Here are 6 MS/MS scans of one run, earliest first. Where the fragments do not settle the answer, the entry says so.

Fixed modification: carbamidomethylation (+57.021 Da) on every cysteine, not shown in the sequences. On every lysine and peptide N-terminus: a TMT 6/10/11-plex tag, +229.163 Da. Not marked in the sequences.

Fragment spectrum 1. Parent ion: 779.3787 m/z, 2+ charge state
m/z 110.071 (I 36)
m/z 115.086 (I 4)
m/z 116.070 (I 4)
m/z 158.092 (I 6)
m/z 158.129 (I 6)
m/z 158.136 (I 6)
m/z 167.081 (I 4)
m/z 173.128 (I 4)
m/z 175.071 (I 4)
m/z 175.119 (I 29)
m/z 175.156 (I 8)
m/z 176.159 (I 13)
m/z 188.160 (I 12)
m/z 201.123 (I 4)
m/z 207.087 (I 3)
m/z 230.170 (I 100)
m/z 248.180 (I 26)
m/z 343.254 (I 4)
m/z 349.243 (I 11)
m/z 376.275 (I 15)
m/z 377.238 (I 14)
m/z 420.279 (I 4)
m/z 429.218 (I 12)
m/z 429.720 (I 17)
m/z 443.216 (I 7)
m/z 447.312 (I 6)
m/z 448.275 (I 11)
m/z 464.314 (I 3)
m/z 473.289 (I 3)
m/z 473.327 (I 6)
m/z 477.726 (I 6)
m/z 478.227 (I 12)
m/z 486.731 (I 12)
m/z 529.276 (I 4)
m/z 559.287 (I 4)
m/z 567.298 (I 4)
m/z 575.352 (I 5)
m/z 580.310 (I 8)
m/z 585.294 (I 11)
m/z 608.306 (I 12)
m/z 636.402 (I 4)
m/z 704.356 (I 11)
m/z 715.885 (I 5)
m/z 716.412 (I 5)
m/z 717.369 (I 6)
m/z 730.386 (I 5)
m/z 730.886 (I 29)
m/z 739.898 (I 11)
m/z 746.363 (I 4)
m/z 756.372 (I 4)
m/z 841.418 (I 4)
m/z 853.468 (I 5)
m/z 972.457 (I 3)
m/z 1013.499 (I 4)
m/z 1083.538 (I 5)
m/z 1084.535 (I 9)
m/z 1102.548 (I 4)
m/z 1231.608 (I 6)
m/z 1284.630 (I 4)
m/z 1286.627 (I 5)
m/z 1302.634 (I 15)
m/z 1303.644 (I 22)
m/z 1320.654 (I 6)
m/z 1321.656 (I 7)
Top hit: FACHS[Phospho]ASLTVR (98%)
Modifications: phosphorylation on S5; Monoisotopic mass: 1556.7374 Da; Mass error: +3.5 ppm; Bond coverage: 5 of 10
Fragment ions:
m/z 110.071 (I 36) [imm. H]
m/z 115.086 (I 4) [none]
m/z 116.070 (I 4) [none]
m/z 158.092 (I 6) [y(1)-NH3]
m/z 158.129 (I 6) [none]
m/z 158.136 (I 6) [none]
m/z 167.081 (I 4) [none]
m/z 173.128 (I 4) [none]
m/z 175.071 (I 4) [none]
m/z 175.119 (I 29) [y(1)]
m/z 175.156 (I 8) [none]
m/z 176.159 (I 13) [none]
m/z 188.160 (I 12) [none]
m/z 201.123 (I 4) [none]
m/z 207.087 (I 3) [none]
m/z 230.170 (I 100) [whole tag]
m/z 248.180 (I 26) [none]
m/z 343.254 (I 4) [none]
m/z 349.243 (I 11) [a(1)]
m/z 376.275 (I 15) [none]
m/z 377.238 (I 14) [b(1)]
m/z 420.279 (I 4) [a(2)]
m/z 429.218 (I 12) [none]
m/z 429.720 (I 17) [none]
m/z 443.216 (I 7) [b(6)-H3PO4²⁺]
m/z 447.312 (I 6) [none]
m/z 448.275 (I 11) [b(2)]
m/z 464.314 (I 3) [none]
m/z 473.289 (I 3) [none]
m/z 473.327 (I 6) [none]
m/z 477.726 (I 6) [none]
m/z 478.227 (I 12) [none]
m/z 486.731 (I 12) [b(7)-H3PO4²⁺]
m/z 529.276 (I 4) [none]
m/z 559.287 (I 4) [none]
m/z 567.298 (I 4) [none]
m/z 575.352 (I 5) [y(5)]
m/z 580.310 (I 8) [a(3)]
m/z 585.294 (I 11) [none]
m/z 608.306 (I 12) [b(3)]
m/z 636.402 (I 4) [none]
m/z 704.356 (I 11) [none]
m/z 715.885 (I 5) [none]
m/z 716.412 (I 5) [none]
m/z 717.369 (I 6) [none]
m/z 730.386 (I 5) [p-H3PO4²⁺]
m/z 730.886 (I 29) [none]
m/z 739.898 (I 11) [none]
m/z 746.363 (I 4) [none]
m/z 756.372 (I 4) [none]
m/z 841.418 (I 4) [none]
m/z 853.468 (I 5) [none]
m/z 972.457 (I 3) [b(7)-H3PO4]
m/z 1013.499 (I 4) [none]
m/z 1083.538 (I 5) [y(10)-H3PO4]
m/z 1084.535 (I 9) [none]
m/z 1102.548 (I 4) [none]
m/z 1231.608 (I 6) [none]
m/z 1284.630 (I 4) [none]
m/z 1286.627 (I 5) [none]
m/z 1302.634 (I 15) [none]
m/z 1303.644 (I 22) [none]
m/z 1320.654 (I 6) [none]
m/z 1321.656 (I 7) [none]

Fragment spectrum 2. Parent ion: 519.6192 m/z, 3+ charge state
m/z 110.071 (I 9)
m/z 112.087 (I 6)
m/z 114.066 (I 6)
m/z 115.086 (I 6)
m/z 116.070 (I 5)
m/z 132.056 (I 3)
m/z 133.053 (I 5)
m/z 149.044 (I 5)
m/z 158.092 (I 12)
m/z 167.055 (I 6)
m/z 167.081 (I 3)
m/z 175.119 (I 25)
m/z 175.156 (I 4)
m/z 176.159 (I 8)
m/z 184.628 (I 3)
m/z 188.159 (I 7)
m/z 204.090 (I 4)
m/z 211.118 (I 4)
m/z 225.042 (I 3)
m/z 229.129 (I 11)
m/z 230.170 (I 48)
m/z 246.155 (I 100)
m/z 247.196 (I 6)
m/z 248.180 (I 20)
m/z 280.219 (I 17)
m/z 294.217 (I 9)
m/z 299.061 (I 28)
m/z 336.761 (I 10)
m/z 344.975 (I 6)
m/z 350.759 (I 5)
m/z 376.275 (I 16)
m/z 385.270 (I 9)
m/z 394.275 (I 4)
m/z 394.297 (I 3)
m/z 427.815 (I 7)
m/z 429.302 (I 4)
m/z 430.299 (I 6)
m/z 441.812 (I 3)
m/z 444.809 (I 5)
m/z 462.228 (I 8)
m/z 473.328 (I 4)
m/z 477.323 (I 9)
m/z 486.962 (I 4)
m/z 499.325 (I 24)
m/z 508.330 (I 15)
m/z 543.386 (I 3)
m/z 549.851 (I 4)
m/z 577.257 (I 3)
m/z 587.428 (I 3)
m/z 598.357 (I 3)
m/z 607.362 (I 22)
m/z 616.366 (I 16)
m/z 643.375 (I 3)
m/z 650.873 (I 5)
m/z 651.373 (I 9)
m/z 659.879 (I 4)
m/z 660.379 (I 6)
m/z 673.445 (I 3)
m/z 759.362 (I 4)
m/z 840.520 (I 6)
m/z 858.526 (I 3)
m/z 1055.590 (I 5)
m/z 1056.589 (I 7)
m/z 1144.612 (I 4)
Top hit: KLS[Phospho]LDTDAR (99%)
Modifications: phosphorylation on S3; Monoisotopic mass: 1555.8377 Da; Mass error: -1.2 ppm; Bond coverage: 6 of 8
Fragment ions:
m/z 110.071 (I 9) [none]
m/z 112.087 (I 6) [imm. R-NH3]
m/z 114.066 (I 6) [none]
m/z 115.086 (I 6) [none]
m/z 116.070 (I 5) [none]
m/z 132.056 (I 3) [none]
m/z 133.053 (I 5) [none]
m/z 149.044 (I 5) [none]
m/z 158.092 (I 12) [y(1)-NH3]
m/z 167.055 (I 6) [none]
m/z 167.081 (I 3) [none]
m/z 175.119 (I 25) [y(1)]
m/z 175.156 (I 4) [none]
m/z 176.159 (I 8) [none]
m/z 184.628 (I 3) [none]
m/z 188.159 (I 7) [none]
m/z 204.090 (I 4) [none]
m/z 211.118 (I 4) [none]
m/z 225.042 (I 3) [none]
m/z 229.129 (I 11) [y(2)-NH3]
m/z 230.170 (I 48) [whole tag]
m/z 246.155 (I 100) [y(2)]
m/z 247.196 (I 6) [none]
m/z 248.180 (I 20) [none]
m/z 280.219 (I 17) [none]
m/z 294.217 (I 9) [b(1)²⁺]
m/z 299.061 (I 28) [none]
m/z 336.761 (I 10) [none]
m/z 344.975 (I 6) [none]
m/z 350.759 (I 5) [b(2)²⁺]
m/z 376.275 (I 16) [none]
m/z 385.270 (I 9) [b(3)-H3PO4²⁺]
m/z 394.275 (I 4) [none]
m/z 394.297 (I 3) [none]
m/z 427.815 (I 7) [none]
m/z 429.302 (I 4) [none]
m/z 430.299 (I 6) [none]
m/z 441.812 (I 3) [b(4)-H3PO4²⁺]
m/z 444.809 (I 5) [none]
m/z 462.228 (I 8) [y(4)]
m/z 473.328 (I 4) [none]
m/z 477.323 (I 9) [none]
m/z 486.962 (I 4) [p-H3PO4³⁺]
m/z 499.325 (I 24) [b(5)-H3PO4²⁺]
m/z 508.330 (I 15) [none]
m/z 543.386 (I 3) [none]
m/z 549.851 (I 4) [b(6)-H3PO4²⁺]
m/z 577.257 (I 3) [y(5)]
m/z 587.428 (I 3) [b(1)]
m/z 598.357 (I 3) [none]
m/z 607.362 (I 22) [b(7)-H3PO4²⁺]
m/z 616.366 (I 16) [none]
m/z 643.375 (I 3) [none]
m/z 650.873 (I 5) [none]
m/z 651.373 (I 9) [none]
m/z 659.879 (I 4) [none]
m/z 660.379 (I 6) [none]
m/z 673.445 (I 3) [none]
m/z 759.362 (I 4) [y(7)-H3PO4]
m/z 840.520 (I 6) [none]
m/z 858.526 (I 3) [none]
m/z 1055.590 (I 5) [none]
m/z 1056.589 (I 7) [none]
m/z 1144.612 (I 4) [none]

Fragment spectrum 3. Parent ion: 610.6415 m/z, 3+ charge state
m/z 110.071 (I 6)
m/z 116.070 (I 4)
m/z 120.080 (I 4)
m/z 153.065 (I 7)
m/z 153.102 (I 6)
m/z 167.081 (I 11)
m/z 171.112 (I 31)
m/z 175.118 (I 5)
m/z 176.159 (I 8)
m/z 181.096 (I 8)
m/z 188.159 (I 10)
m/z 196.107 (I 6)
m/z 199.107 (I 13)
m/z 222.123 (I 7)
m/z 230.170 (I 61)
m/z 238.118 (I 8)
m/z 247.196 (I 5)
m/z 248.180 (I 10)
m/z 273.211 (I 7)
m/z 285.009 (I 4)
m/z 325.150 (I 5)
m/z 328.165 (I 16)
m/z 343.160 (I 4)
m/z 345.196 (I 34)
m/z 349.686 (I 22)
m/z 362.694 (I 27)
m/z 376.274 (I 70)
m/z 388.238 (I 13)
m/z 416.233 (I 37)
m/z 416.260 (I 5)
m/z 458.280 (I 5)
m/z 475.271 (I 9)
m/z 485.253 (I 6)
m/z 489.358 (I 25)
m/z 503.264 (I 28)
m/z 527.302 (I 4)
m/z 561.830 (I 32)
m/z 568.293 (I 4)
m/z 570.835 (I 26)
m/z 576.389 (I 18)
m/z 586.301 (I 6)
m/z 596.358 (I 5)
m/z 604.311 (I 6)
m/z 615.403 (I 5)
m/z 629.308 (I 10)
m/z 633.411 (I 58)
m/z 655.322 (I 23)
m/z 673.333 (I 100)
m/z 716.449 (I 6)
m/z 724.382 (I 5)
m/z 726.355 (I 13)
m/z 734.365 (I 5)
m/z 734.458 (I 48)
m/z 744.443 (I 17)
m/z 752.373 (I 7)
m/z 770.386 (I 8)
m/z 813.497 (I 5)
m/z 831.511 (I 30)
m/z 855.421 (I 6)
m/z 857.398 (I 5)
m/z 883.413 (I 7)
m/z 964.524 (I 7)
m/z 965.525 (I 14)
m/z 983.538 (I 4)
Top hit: DASTS[Phospho]PMPTGSLK (98%)
Modifications: phosphorylation on S5; Monoisotopic mass: 1828.9048 Da; Mass error: -1.1 ppm; Bond coverage: 10 of 12
Fragment ions:
m/z 110.071 (I 6) [none]
m/z 116.070 (I 4) [none]
m/z 120.080 (I 4) [none]
m/z 153.065 (I 7) [none]
m/z 153.102 (I 6) [none]
m/z 167.081 (I 11) [none]
m/z 171.112 (I 31) [int(PT-CO)]
m/z 175.118 (I 5) [none]
m/z 176.159 (I 8) [none]
m/z 181.096 (I 8) [int(PT-H2O)]
m/z 188.159 (I 10) [none]
m/z 196.107 (I 6) [none]
m/z 199.107 (I 13) [int(PT)]
m/z 222.123 (I 7) [none]
m/z 230.170 (I 61) [whole tag]
m/z 238.118 (I 8) [none]
m/z 247.196 (I 5) [none]
m/z 248.180 (I 10) [none]
m/z 273.211 (I 7) [none]
m/z 285.009 (I 4) [none]
m/z 325.150 (I 5) [none]
m/z 328.165 (I 16) [none]
m/z 343.160 (I 4) [int(PTGS)]
m/z 345.196 (I 34) [b(1)]
m/z 349.686 (I 22) [none]
m/z 362.694 (I 27) [none]
m/z 376.274 (I 70) [y(1)]
m/z 388.238 (I 13) [a(2)]
m/z 416.233 (I 37) [b(2)]
m/z 416.260 (I 5) [y(6)²⁺]
m/z 458.280 (I 5) [none]
m/z 475.271 (I 9) [a(3)]
m/z 485.253 (I 6) [b(3)-H2O]
m/z 489.358 (I 25) [y(2)]
m/z 503.264 (I 28) [b(3)]
m/z 527.302 (I 4) [none]
m/z 561.830 (I 32) [none]
m/z 568.293 (I 4) [none]
m/z 570.835 (I 26) [none]
m/z 576.389 (I 18) [y(3)]
m/z 586.301 (I 6) [b(4)-H2O]
m/z 596.358 (I 5) [none]
m/z 604.311 (I 6) [b(4)]
m/z 615.403 (I 5) [y(4)-H2O]
m/z 629.308 (I 10) [none]
m/z 633.411 (I 58) [y(4)]
m/z 655.322 (I 23) [y(10)-H2O²⁺]
m/z 673.333 (I 100) [b(5)-H3PO4]
m/z 716.449 (I 6) [y(5)-H2O]
m/z 724.382 (I 5) [none]
m/z 726.355 (I 13) [none]
m/z 734.365 (I 5) [none]
m/z 734.458 (I 48) [y(5)]
m/z 744.443 (I 17) [none]
m/z 752.373 (I 7) [none]
m/z 770.386 (I 8) [b(6)-H3PO4]
m/z 813.497 (I 5) [y(6)-H2O]
m/z 831.511 (I 30) [y(6)]
m/z 855.421 (I 6) [none]
m/z 857.398 (I 5) [none]
m/z 883.413 (I 7) [none]
m/z 964.524 (I 7) [none]
m/z 965.525 (I 14) [none]
m/z 983.538 (I 4) [none]

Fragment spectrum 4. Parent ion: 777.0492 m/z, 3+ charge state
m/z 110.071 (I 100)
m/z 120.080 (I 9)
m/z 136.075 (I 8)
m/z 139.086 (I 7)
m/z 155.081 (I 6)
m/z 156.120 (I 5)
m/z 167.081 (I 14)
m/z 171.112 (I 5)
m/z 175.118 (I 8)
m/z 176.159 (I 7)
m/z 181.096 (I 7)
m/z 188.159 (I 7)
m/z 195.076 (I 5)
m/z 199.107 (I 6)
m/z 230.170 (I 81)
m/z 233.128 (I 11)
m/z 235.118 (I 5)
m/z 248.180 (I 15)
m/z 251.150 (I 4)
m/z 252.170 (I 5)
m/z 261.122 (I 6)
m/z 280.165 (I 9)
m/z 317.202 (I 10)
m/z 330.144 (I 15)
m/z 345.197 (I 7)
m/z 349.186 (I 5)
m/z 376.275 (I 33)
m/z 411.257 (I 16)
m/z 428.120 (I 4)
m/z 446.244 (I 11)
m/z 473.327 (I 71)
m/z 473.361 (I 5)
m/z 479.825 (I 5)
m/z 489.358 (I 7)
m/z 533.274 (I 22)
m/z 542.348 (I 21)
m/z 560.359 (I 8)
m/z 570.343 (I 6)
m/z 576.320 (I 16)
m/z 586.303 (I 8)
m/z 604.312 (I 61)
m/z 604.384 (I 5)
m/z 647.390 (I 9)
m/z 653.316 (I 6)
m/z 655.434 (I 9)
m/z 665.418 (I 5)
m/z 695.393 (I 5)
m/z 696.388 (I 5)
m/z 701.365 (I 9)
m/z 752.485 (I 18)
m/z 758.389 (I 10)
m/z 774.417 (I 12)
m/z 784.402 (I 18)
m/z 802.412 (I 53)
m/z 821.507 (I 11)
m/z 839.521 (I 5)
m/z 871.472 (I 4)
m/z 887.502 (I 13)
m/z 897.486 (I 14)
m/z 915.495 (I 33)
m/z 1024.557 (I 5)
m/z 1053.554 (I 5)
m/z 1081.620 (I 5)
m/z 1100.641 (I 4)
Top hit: SESAPTLHPY[Phospho]SPLS[Phospho]PK (60%); or SESAPTLHPYS[Phospho]PLS[Phospho]PK (35%)
These differ only in where the modification sits.
Fragment ions (first sequence):
m/z 110.071 (I 100) [imm. H]
m/z 120.080 (I 9) [none]
m/z 136.075 (I 8) [imm. Y]
m/z 139.086 (I 7) [none]
m/z 155.081 (I 6) [none]
m/z 156.120 (I 5) [none]
m/z 167.081 (I 14) [none]
m/z 171.112 (I 5) [int(PT-CO)]
m/z 175.118 (I 8) [none]
m/z 176.159 (I 7) [none]
m/z 181.096 (I 7) [int(PT-H2O)]
m/z 188.159 (I 7) [none]
m/z 195.076 (I 5) [none]
m/z 199.107 (I 6) [int(PT)]
m/z 230.170 (I 81) [whole tag]
m/z 233.128 (I 11) [none]
m/z 235.118 (I 5) [int(HP)]
m/z 248.180 (I 15) [none]
m/z 251.150 (I 4) [int(LH)]
m/z 252.170 (I 5) [none]
m/z 261.122 (I 6) [none]
m/z 280.165 (I 9) [none]
m/z 317.202 (I 10) [b(1)]
m/z 330.144 (I 15) [none]
m/z 345.197 (I 7) [none]
m/z 349.186 (I 5) [none]
m/z 376.275 (I 33) [y(1)]
m/z 411.257 (I 16) [none]
m/z 428.120 (I 4) [int(PY[Phospho]S)]
m/z 446.244 (I 11) [b(2)]
m/z 473.327 (I 71) [y(2)]
m/z 473.361 (I 5) [none]
m/z 479.825 (I 5) [none]
m/z 489.358 (I 7) [none]
m/z 533.274 (I 22) [b(3)]
m/z 542.348 (I 21) [y(3)-H3PO4]
m/z 560.359 (I 8) [none]
m/z 570.343 (I 6) [none]
m/z 576.320 (I 16) [a(4)]
m/z 586.303 (I 8) [b(4)-H2O]
m/z 604.312 (I 61) [b(4)]
m/z 604.384 (I 5) [none]
m/z 647.390 (I 9) [none]
m/z 653.316 (I 6) [none]
m/z 655.434 (I 9) [y(4)-H3PO4]
m/z 665.418 (I 5) [none]
m/z 695.393 (I 5) [none]
m/z 696.388 (I 5) [none]
m/z 701.365 (I 9) [b(5)]
m/z 752.485 (I 18) [y(5)-H3PO4]
m/z 758.389 (I 10) [none]
m/z 774.417 (I 12) [a(6)]
m/z 784.402 (I 18) [b(6)-H2O]
m/z 802.412 (I 53) [b(6)]
m/z 821.507 (I 11) [none]
m/z 839.521 (I 5) [y(6)-H3PO4]
m/z 871.472 (I 4) [none]
m/z 887.502 (I 13) [a(7)]
m/z 897.486 (I 14) [b(7)-H2O]
m/z 915.495 (I 33) [b(7)]
m/z 1024.557 (I 5) [none]
m/z 1053.554 (I 5) [none]
m/z 1081.620 (I 5) [none]
m/z 1100.641 (I 4) [none]

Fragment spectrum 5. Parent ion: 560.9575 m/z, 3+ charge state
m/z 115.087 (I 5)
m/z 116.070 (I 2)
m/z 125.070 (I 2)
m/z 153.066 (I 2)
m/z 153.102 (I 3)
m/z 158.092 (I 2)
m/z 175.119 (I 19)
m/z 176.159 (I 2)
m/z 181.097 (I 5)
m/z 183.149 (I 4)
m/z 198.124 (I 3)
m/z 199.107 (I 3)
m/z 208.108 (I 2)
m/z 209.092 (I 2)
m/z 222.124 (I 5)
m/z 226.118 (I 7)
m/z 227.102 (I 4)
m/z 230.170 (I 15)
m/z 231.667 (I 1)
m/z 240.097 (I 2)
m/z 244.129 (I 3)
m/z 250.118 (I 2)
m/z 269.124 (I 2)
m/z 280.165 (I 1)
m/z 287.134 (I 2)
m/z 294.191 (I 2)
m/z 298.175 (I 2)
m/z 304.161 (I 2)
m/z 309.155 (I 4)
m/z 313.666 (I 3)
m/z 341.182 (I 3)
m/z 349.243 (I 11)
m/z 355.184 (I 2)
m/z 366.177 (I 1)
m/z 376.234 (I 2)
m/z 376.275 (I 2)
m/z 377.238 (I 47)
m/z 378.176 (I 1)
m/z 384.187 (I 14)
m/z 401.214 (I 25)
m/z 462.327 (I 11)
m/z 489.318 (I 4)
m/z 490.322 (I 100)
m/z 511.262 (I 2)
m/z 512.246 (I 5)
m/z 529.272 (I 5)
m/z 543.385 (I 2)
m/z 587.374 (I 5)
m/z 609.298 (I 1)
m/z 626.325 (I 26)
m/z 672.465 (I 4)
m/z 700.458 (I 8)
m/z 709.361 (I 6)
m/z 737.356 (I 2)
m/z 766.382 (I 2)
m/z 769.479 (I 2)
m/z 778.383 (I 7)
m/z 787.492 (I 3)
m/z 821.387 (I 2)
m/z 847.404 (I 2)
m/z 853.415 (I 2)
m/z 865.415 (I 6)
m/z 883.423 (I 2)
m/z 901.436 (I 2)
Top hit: FLPISST[Phospho]PQPER (95%)
Modifications: phosphorylation on T7; Monoisotopic mass: 1679.8487 Da; Mass error: +1.2 ppm; Bond coverage: 10 of 11
Fragment ions:
m/z 115.087 (I 5) [none]
m/z 116.070 (I 2) [none]
m/z 125.070 (I 2) [none]
m/z 153.066 (I 2) [none]
m/z 153.102 (I 3) [none]
m/z 158.092 (I 2) [y(1)-NH3]
m/z 175.119 (I 19) [y(1)]
m/z 176.159 (I 2) [none]
m/z 181.097 (I 5) [none]
m/z 183.149 (I 4) [none]
m/z 198.124 (I 3) [int(PQ-CO)]
m/z 199.107 (I 3) [int(PE-CO)]
m/z 208.108 (I 2) [none]
m/z 209.092 (I 2) [int(PE-H2O)]
m/z 222.124 (I 5) [none]
m/z 226.118 (I 7) [int(PQ)]
m/z 227.102 (I 4) [int(PE)]
m/z 230.170 (I 15) [whole tag]
m/z 231.667 (I 1) [none]
m/z 240.097 (I 2) [none]
m/z 244.129 (I 3) [none]
m/z 250.118 (I 2) [none]
m/z 269.124 (I 2) [none]
m/z 280.165 (I 1) [int(PIS-H2O)]
m/z 287.134 (I 2) [y(2)-NH3]
m/z 294.191 (I 2) [none]
m/z 298.175 (I 2) [int(PIS)]
m/z 304.161 (I 2) [y(2)]
m/z 309.155 (I 4) [none]
m/z 313.666 (I 3) [y(5)²⁺]
m/z 341.182 (I 3) [none]
m/z 349.243 (I 11) [a(1)]
m/z 355.184 (I 2) [y(6)-H3PO4²⁺]
m/z 366.177 (I 1) [none]
m/z 376.234 (I 2) [none]
m/z 376.275 (I 2) [none]
m/z 377.238 (I 47) [b(1)]
m/z 378.176 (I 1) [none]
m/z 384.187 (I 14) [y(3)-NH3]
m/z 401.214 (I 25) [y(3)]
m/z 462.327 (I 11) [a(2)]
m/z 489.318 (I 4) [none]
m/z 490.322 (I 100) [b(2)]
m/z 511.262 (I 2) [y(4)-H2O]
m/z 512.246 (I 5) [y(4)-NH3]
m/z 529.272 (I 5) [y(4)]
m/z 543.385 (I 2) [none]
m/z 587.374 (I 5) [b(3)]
m/z 609.298 (I 1) [y(5)-NH3]
m/z 626.325 (I 26) [y(5)]
m/z 672.465 (I 4) [a(4)]
m/z 700.458 (I 8) [b(4)]
m/z 709.361 (I 6) [y(6)-H3PO4]
m/z 737.356 (I 2) [none]
m/z 766.382 (I 2) [none]
m/z 769.479 (I 2) [b(5)-H2O]
m/z 778.383 (I 7) [none]
m/z 787.492 (I 3) [b(5)]
m/z 821.387 (I 2) [none]
m/z 847.404 (I 2) [none]
m/z 853.415 (I 2) [none]
m/z 865.415 (I 6) [none]
m/z 883.423 (I 2) [y(8)-H3PO4]
m/z 901.436 (I 2) [none]

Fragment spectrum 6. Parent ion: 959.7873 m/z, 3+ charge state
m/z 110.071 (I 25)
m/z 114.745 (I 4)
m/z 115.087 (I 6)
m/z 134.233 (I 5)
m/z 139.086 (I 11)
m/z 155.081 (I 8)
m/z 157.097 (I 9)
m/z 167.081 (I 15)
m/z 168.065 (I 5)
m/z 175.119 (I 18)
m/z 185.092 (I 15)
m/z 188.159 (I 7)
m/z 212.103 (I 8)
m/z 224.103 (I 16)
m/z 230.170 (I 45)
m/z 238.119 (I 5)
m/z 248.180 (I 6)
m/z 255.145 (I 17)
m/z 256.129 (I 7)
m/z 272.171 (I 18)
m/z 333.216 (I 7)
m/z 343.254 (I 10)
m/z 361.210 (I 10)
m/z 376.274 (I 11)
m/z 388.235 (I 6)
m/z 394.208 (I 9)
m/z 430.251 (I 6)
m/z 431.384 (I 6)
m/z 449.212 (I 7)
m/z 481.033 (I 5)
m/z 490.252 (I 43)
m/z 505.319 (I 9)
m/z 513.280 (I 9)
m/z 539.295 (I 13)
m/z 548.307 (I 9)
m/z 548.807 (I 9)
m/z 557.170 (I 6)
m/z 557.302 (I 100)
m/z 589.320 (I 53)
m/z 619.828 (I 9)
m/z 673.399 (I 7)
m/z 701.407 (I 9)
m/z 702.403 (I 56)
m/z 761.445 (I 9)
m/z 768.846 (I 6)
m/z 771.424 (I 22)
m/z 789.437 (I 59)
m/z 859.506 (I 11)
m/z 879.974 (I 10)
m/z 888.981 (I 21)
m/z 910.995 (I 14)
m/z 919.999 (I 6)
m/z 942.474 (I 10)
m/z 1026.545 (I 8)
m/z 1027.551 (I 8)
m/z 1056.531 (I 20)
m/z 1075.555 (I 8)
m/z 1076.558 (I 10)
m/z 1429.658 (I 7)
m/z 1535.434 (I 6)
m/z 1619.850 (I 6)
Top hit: MEVLSPAS[Phospho]PGGLSDGNPSLSDPSTPR (90%)
Modifications: phosphorylation on S8; Monoisotopic mass: 2876.3466 Da; Mass error: -2.3 ppm; Bond coverage: 10 of 25
Fragment ions:
m/z 110.071 (I 25) [none]
m/z 114.745 (I 4) [none]
m/z 115.087 (I 6) [none]
m/z 134.233 (I 5) [none]
m/z 139.086 (I 11) [none]
m/z 155.081 (I 8) [int(PG)]
m/z 157.097 (I 9) [int(SP-CO)]
m/z 167.081 (I 15) [int(SP-H2O)]
m/z 168.065 (I 5) [none]
m/z 175.119 (I 18) [y(1)]
m/z 185.092 (I 15) [int(SP)]
m/z 188.159 (I 7) [none]
m/z 212.103 (I 8) [int(NP)]
m/z 224.103 (I 16) [none]
m/z 230.170 (I 45) [whole tag]
m/z 238.119 (I 5) [int(SPA-H2O)]
m/z 248.180 (I 6) [none]
m/z 255.145 (I 17) [y(2)-NH3]
m/z 256.129 (I 7) [int(SPA)]
m/z 272.171 (I 18) [y(2)]
m/z 333.216 (I 7) [a(1)]
m/z 343.254 (I 10) [none]
m/z 361.210 (I 10) [b(1)]
m/z 376.274 (I 11) [none]
m/z 388.235 (I 6) [none]
m/z 394.208 (I 9) [none]
m/z 430.251 (I 6) [none]
m/z 431.384 (I 6) [none]
m/z 449.212 (I 7) [none]
m/z 481.033 (I 5) [none]
m/z 490.252 (I 43) [b(2)]
m/z 505.319 (I 9) [none]
m/z 513.280 (I 9) [none]
m/z 539.295 (I 13) [y(5)-H2O]
m/z 548.307 (I 9) [none]
m/z 548.807 (I 9) [none]
m/z 557.170 (I 6) [none]
m/z 557.302 (I 100) [y(5)]
m/z 589.320 (I 53) [b(3)]
m/z 619.828 (I 9) [none]
m/z 673.399 (I 7) [none]
m/z 701.407 (I 9) [none]
m/z 702.403 (I 56) [b(4)]
m/z 761.445 (I 9) [a(5)]
m/z 768.846 (I 6) [none]
m/z 771.424 (I 22) [b(5)-H2O]
m/z 789.437 (I 59) [b(5)]
m/z 859.506 (I 11) [none]
m/z 879.974 (I 10) [none]
m/z 888.981 (I 21) [none]
m/z 910.995 (I 14) [none]
m/z 919.999 (I 6) [none]
m/z 942.474 (I 10) [none]
m/z 1026.545 (I 8) [b(8)-H3PO4]
m/z 1027.551 (I 8) [b(8)-H3PO4 iso1]
m/z 1056.531 (I 20) [y(10)]
m/z 1075.555 (I 8) [none]
m/z 1076.558 (I 10) [none]
m/z 1429.658 (I 7) [y(14)]
m/z 1535.434 (I 6) [none]
m/z 1619.850 (I 6) [none]

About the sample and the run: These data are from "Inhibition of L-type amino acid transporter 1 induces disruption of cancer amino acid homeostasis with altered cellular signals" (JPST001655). Species sampled: Homo sapiens. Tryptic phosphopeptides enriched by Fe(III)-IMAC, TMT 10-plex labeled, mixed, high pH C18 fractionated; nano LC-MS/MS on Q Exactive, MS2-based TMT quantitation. Digestion of the proteins employed trypsin. The mass spectrometer was Q Exactive.